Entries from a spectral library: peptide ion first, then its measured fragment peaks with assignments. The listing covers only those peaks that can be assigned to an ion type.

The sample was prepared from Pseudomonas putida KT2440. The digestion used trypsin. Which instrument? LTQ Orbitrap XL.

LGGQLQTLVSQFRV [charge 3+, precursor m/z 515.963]
(120.081 3) F immonium
(171.112 3) b2+
(216.098 4) SQ internal
(243.109 11) GGQ internal
(299.170 3) GQL internal
(356.192 17) b4+
(421.256 16) y3+
(469.275 6) b5+
(549.311 12) y4+
(636.345 100) y5+
(680.371 19) b7-H2O+
(698.382 14) b7+
(735.413 66) y6+
(793.459 2) b8-H2O+
(848.497 9) y7+
(949.552 9) y8+
Probability correct: 0.99